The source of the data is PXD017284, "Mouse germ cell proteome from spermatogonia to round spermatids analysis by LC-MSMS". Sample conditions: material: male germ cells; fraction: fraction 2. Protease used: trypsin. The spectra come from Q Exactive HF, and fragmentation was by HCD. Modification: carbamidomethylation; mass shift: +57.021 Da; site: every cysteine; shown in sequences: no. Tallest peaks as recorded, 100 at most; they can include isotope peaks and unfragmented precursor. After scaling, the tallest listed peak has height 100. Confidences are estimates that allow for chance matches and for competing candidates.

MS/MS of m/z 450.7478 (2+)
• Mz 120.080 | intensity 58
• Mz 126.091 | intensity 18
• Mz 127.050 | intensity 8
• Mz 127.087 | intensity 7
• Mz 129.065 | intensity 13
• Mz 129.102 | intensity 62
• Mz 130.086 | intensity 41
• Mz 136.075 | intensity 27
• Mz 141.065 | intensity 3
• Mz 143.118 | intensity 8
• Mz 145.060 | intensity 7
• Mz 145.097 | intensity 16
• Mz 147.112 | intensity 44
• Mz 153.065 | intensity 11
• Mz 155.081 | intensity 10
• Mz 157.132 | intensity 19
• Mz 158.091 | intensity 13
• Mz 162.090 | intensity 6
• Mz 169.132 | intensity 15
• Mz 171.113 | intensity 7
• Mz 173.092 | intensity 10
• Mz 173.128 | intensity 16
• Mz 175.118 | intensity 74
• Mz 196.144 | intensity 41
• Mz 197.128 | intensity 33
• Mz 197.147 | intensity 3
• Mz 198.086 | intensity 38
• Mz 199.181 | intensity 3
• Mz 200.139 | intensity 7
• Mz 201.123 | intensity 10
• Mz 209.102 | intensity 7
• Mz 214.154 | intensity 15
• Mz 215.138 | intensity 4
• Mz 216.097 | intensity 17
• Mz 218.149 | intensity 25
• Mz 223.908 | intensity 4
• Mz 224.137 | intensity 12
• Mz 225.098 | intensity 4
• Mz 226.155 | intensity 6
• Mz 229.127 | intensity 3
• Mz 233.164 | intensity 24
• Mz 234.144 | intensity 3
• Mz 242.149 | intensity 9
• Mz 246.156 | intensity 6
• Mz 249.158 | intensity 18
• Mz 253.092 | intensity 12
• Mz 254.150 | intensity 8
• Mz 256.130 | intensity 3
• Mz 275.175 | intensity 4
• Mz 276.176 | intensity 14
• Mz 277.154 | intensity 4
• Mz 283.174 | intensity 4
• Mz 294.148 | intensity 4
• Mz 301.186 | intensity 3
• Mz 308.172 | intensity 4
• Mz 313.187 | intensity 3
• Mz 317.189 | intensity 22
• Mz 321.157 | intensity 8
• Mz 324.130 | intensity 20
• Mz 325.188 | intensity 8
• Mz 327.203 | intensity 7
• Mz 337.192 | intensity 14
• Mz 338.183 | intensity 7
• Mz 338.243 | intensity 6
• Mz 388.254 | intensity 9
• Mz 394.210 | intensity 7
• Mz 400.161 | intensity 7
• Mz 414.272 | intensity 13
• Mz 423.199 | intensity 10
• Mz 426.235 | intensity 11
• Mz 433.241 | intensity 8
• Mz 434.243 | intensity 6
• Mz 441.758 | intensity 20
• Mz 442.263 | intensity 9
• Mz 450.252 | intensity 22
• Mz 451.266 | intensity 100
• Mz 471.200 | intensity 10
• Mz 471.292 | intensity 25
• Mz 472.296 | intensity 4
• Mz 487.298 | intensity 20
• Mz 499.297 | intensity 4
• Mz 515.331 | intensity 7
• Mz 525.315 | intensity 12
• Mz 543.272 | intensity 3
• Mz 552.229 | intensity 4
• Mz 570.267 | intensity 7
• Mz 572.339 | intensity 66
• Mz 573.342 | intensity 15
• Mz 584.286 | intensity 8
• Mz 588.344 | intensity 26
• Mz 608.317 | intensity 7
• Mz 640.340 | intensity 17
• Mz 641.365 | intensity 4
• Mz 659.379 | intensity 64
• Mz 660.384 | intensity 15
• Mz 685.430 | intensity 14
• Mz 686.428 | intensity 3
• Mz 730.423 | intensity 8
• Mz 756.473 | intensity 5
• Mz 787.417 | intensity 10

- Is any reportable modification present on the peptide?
  None.

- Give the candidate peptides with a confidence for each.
  - LFDHAVAK: 99%

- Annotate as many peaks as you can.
  y1 = 147.11, y2 = 218.15, y4 = 388.25, y5 = 525.32, y6 = 640.34, y7 = 787.42, y7++ = 394.21, b5 = 584.29, y1-H2O = 129.10, y1-NH3 = 130.09, y2-H2O = 200.14, y2-NH3 = 201.12, a2 = 233.16, Imm-F = 120.08